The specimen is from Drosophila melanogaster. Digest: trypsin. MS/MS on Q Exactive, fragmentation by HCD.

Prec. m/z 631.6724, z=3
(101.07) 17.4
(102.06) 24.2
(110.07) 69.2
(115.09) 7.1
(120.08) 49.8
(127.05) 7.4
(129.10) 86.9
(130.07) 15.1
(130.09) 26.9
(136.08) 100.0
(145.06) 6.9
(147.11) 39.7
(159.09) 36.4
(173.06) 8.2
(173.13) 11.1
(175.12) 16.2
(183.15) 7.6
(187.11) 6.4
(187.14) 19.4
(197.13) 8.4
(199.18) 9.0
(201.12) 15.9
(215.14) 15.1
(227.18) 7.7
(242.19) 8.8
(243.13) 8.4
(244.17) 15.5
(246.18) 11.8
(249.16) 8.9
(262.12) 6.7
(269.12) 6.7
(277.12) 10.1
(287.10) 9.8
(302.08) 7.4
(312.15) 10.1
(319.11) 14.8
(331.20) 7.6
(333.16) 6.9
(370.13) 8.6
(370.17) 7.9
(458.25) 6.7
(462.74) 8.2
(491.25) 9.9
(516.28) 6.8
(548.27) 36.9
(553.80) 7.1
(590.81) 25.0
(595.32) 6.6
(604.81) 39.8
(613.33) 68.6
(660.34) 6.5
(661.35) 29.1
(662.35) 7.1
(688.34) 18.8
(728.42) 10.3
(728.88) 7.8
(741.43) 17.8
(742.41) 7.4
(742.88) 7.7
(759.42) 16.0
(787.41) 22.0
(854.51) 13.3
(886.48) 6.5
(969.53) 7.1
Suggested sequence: ERPAYAVHGNILYYVK
Match probability: 0.99
Molecular formula: C89H133N23O23
Calculated mass: 1891.9945 Da
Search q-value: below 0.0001
Taxon: Drosophila melanogaster
Order not fixed by the main ion series: E1-A6
Ions assigned: 147.11: y1 | 246.18: y2 | 969.53: y8 | 553.80: y9^2 | 688.34: b6 | 787.41: b7 | 462.74: b8^2 | 491.25: b9^2 | 548.27: b10^2 | 604.81: b11^2 | 661.35: b12^2 | 742.88: b13^2 | 129.10: y1-18 | 130.09: y1-17 | 269.12: b2-17 | 102.06: a1 | 660.34: a6 | 759.42: a7 | 199.18: internal IL-28 | 227.18: internal IL | 110.07: immonium H | 136.08: immonium Y